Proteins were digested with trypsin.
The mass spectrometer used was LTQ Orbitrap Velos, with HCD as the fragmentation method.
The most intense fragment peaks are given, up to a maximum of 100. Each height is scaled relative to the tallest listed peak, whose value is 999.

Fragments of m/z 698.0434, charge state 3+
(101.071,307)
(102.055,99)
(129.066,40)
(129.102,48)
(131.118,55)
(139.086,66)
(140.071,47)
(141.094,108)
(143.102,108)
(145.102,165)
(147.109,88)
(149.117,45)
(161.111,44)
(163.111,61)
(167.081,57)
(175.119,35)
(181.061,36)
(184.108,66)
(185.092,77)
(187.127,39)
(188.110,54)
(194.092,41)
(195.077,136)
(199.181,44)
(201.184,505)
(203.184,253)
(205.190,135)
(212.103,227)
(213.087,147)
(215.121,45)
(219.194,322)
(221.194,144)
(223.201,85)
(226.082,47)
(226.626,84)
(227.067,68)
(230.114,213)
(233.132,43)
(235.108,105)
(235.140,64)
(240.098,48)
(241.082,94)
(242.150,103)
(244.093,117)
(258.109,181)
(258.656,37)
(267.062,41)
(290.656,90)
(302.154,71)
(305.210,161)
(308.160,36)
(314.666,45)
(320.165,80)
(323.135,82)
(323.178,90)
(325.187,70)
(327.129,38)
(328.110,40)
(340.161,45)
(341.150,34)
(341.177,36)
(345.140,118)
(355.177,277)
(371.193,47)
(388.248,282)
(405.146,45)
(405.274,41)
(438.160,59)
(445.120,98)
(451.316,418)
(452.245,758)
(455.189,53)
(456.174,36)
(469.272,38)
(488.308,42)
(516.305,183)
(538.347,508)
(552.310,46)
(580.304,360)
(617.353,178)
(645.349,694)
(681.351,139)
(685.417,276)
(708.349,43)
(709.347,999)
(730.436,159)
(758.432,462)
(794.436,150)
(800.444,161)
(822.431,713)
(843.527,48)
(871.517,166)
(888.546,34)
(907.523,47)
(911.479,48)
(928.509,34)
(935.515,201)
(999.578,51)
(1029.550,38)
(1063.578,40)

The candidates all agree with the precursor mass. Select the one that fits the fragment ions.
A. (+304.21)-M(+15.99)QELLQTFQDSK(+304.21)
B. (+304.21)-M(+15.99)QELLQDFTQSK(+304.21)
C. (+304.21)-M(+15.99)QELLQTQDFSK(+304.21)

Answer: C ((+304.21)-M(+15.99)QELLQTQDFSK(+304.21)).

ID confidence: confident, 99%
Peak assignments: 451.316 -> y1, 538.347 -> y2, 685.417 -> y3, 800.444 -> y4, 928.509 -> y5, 1029.550 -> y6, 452.245 -> b1, 580.304 -> b2, 709.347 -> b3, 822.431 -> b4, 935.515 -> b5, 1063.578 -> b6, 911.479 -> y5-NH3, 516.305 -> b2-CH4SO, 645.349 -> b3-CH4SO, 758.432 -> b4-CH4SO, 871.517 -> b5-CH4SO, 999.578 -> b6-CH4SO, 552.310 -> a2, 681.351 -> a3, 794.436 -> a4, 907.523 -> a5, 327.129 -> int. TQD-H2O, 345.140 -> int. TQD, 371.193 -> int. QEL, 101.071 -> Q immonium, 102.055 -> E immonium, 305.210 -> intact tag